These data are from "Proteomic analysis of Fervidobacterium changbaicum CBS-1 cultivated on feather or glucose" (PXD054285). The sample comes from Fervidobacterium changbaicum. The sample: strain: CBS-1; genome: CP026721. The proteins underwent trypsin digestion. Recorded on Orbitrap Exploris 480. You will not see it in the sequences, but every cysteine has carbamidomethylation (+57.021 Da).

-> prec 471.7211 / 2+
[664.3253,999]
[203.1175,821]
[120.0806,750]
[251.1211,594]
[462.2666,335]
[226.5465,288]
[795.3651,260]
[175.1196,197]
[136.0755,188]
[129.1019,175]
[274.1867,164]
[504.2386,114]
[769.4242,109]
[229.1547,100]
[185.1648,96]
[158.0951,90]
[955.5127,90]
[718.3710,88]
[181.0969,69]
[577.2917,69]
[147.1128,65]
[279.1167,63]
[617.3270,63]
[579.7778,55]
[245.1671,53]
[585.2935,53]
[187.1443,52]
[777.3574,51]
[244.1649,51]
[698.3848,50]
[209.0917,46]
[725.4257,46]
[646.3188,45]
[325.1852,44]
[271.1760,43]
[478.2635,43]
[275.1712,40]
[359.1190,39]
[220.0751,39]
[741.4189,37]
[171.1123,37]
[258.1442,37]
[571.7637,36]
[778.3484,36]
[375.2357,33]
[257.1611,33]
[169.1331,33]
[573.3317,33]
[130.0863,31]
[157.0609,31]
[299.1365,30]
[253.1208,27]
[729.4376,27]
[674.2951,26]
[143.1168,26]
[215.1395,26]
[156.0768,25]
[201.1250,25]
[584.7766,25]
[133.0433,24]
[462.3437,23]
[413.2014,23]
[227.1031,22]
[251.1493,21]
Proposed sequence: FMSDSSIR, firm, 99%
PTMs: none
Chemical formula: C39H63N11O14S
Calculated mass: 941.4277 Da
Explained intensity: 49%
Backbone bonds with an ion: 6 of 7
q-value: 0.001
Source protein: Beta-galactosidase (CBS1_01795, A0AAE6CD26)
Protein positions: 213-220
Order taken from the database: S6-I7
Assigned peaks: y1 (175.1196), y3 (375.2357), y4 (462.2666), y5 (577.2917), y6 (664.3253), y7 (795.3651), b2 (279.1167), y1-NH3 (158.0951), y2-NH3 (271.1760), y6-H2O (646.3188), y7-H2O (777.3574), y7-NH3 (778.3484), a2 (251.1211), int. SI (201.1250), F immonium (120.0806)